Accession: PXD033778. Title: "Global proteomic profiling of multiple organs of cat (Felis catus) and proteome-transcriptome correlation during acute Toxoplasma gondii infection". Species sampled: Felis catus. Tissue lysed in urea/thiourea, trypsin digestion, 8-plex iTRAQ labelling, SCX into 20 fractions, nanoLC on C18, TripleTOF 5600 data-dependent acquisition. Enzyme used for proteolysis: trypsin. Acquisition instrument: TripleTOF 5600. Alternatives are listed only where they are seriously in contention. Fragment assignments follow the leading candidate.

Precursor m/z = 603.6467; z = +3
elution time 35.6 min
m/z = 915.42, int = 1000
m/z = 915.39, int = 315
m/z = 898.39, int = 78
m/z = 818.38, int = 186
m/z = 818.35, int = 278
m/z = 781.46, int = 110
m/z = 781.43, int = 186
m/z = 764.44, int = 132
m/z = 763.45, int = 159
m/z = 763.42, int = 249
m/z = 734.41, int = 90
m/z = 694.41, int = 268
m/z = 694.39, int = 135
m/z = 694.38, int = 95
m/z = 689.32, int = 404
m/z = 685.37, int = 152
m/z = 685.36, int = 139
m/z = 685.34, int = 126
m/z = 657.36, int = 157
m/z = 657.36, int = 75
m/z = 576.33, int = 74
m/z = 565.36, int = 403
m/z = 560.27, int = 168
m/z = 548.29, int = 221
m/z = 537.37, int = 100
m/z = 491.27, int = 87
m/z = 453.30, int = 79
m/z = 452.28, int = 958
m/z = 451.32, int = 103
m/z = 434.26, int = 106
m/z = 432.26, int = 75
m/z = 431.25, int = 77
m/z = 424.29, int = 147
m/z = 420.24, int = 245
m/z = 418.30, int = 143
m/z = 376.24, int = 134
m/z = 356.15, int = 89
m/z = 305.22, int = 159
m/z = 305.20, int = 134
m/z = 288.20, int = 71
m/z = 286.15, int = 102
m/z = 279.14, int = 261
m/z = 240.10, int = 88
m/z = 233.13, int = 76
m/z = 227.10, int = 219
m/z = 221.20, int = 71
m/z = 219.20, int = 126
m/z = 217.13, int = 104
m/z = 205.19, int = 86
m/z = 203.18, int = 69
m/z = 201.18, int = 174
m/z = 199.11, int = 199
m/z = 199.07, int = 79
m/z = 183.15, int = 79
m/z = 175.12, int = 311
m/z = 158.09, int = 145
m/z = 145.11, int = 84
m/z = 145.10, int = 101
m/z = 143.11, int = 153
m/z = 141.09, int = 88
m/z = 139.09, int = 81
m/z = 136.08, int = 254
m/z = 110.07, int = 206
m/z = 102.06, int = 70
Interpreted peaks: 175.12 is y(1)+ +R; 560.27 is y(4)+ +EQQ; 689.32 is y(5)+ +E; 818.35 is y(6)+ +E; 915.42 is y(7)+ +P; 452.28 is b(1)+ +(itraq8)-F; 565.36 is b(2)+ +L; 694.41 is b(3)+ +E; 781.43 is b(4)+ +S; 158.09 is y(1)-NH3+; 286.15 is y(2)-NH3+; 898.39 is y(7)-NH3+; 763.42 is b(4)-H2O+; 424.29 is a(1)+; 537.37 is a(2)+; 199.11 is PE-CO internal; 227.10 is PE internal; 356.15 is PEE internal; 102.06 is imm. E
Matches:
#1 (itraq8)-FLESLPEEEQQR | very strong
Modifications: an iTRAQ 8-plex tag on the N-terminus
Calculated mass: 1807.9259 Da
Error: -4.2 ppm
Intensity explained: 48%
Bond coverage: 9 of 11
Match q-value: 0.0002
Protein's organism: Felis catus
Observed mass: 1807.918 Da
Order not shown by the fragments: E9-Q11